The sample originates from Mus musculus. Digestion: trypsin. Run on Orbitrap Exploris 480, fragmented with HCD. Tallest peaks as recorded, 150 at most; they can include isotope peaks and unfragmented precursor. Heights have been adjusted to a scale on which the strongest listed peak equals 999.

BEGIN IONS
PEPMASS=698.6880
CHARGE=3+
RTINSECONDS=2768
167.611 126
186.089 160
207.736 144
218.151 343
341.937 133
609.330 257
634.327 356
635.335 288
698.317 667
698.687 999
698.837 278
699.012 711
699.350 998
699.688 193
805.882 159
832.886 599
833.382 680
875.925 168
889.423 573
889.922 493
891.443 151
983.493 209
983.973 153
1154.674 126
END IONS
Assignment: KGQAVDYDGSRTQEEIVAK
Est. probability: 90%
Chemical formula: C88H144N26O33
Precursor mass error: +1.6 ppm
Intensity explained: 50%
Bond coverage: 6 of 18
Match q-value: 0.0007
Protein match: Protein disulfide-isomerase A4 (Pdia4, P08003)
Observed mass: 2093.042 Da
Labelled peaks:
mz,ion
186.089,int. GQ
218.151,y2
609.330,y11++
698.687,precursor+++
805.882,y14++
832.886,b15++
833.382,b15++ M+1
889.423,b16++
889.922,b16++ M+1
983.493,y18++